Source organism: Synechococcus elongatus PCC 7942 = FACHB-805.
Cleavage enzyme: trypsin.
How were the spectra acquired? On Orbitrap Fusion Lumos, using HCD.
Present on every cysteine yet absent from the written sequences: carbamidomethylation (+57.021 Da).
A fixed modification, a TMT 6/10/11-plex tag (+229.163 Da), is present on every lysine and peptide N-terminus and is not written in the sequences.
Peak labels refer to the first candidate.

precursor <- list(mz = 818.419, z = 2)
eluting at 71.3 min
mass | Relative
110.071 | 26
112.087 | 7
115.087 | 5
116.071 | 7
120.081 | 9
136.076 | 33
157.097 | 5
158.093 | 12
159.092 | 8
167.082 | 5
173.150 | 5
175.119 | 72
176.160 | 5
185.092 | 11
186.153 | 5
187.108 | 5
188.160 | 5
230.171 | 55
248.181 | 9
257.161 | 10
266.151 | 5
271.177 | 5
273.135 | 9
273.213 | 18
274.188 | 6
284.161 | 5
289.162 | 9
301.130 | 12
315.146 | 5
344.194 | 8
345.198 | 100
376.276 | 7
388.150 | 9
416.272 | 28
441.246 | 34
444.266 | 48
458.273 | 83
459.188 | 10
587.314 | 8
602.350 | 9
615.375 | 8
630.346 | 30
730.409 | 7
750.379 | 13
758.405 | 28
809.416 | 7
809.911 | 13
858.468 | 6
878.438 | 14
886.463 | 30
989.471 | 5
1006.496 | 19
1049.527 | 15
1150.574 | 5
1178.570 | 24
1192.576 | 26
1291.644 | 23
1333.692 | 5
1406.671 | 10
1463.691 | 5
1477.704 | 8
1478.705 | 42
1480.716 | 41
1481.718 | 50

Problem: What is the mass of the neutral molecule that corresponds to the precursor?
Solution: 1634.823 Da, calculated as (m/z − 1.00728) × 2.

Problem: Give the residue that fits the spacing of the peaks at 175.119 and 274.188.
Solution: Gap: 99.069 | Match: valine (V) | Residue mass: 99.068

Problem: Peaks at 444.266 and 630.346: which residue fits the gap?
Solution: The step is 186.080; tryptophan (W) has residue mass 186.079 and matches it.

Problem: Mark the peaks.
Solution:
112.087,imm. R-NH3
136.076,imm. Y
157.097,PS-CO internal
158.093,y1-NH3
159.092,imm. W
167.082,PS-H2O internal
175.119,y1
185.092,PS internal
187.108,SV internal
230.171,intact tag
257.161,y2-NH3
266.151,PSV-H2O internal
274.188,y2
284.161,PSV internal
315.146,WQ internal
344.194,y3-NH3
345.198,b1
416.272,a2
441.246,y4-NH3
444.266,b2
458.273,y4
587.314,y5
602.350,a3
630.346,b3
730.409,a4
750.379,y6
758.405,b4
809.416,prec-H2O^2+
809.911,prec-NH3^2+
858.468,a5
878.438,y7
886.463,b5
989.471,y8-NH3
1006.496,y8
1049.527,b6
1150.574,a7
1178.570,b7
1192.576,y9
1291.644,y10

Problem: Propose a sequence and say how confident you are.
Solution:
1) DVWQQYEPSVR: 0.99

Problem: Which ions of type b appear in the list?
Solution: b1, b2, b3, b4, b5, b6 and b7.

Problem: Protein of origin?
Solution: DUF4168 domain-containing protein (Synpcc7942_0406, Q31R81), residues 73 to 83.